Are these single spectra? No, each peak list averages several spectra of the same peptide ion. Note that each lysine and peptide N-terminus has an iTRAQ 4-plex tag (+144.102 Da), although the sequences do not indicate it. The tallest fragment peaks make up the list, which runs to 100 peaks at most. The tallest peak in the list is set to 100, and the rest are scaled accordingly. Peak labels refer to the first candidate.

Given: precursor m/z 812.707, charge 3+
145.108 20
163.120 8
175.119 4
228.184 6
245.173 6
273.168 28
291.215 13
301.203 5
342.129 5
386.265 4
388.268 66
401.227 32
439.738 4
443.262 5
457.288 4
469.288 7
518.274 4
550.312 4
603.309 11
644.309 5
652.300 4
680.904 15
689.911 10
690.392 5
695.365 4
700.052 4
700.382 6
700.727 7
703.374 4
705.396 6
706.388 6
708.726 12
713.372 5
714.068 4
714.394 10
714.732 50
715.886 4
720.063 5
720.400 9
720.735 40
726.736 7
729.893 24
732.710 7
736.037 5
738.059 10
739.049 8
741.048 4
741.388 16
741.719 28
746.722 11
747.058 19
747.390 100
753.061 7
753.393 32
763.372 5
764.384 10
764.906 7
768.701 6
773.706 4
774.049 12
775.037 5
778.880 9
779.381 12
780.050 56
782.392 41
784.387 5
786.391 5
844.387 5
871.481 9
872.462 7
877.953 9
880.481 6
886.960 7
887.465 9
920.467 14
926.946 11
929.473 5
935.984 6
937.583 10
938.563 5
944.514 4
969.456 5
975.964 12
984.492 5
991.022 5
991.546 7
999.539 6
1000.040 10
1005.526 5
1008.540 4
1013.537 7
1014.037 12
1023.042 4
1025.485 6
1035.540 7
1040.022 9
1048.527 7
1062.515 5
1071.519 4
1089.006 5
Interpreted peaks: 291.215: y1 | 388.268: y2 | 1035.540: y7 | 518.274: y7 2+ | 652.300: y9 2+ | 778.880: y11 2+ | 273.168: b1 | 401.227: b2 | 713.372: b5 | 457.288: y3-H3PO4 | 469.288: y7-H3PO4 2+ | 603.309: y9-H3PO4 2+ | 729.893: y11-H3PO4 2+ | 969.456: y15-H3PO4 2+ | 695.365: b5-H2O | 782.392: b6-H3PO4 | 245.173: a1 | 780.050: p-H3PO4 3+ | 145.108: intact tag | 779.381: y11 2+ iso1
Assignment: QQPSQS[+79.9663]PRTS[+79.9663]PNRLS[+79.9663]PK 80% or QQPSQS[+79.9663]PRT[+79.9663]SPNRLS[+79.9663]PK 15%
Source protein: Zinc phosphodiesterase ELAC protein 2 (Elac2, Q80Y81)
Position in protein: 186-202
Protein's organism: Mus musculus

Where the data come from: The sample material stems from Mus musculus. Fragmented using HCD.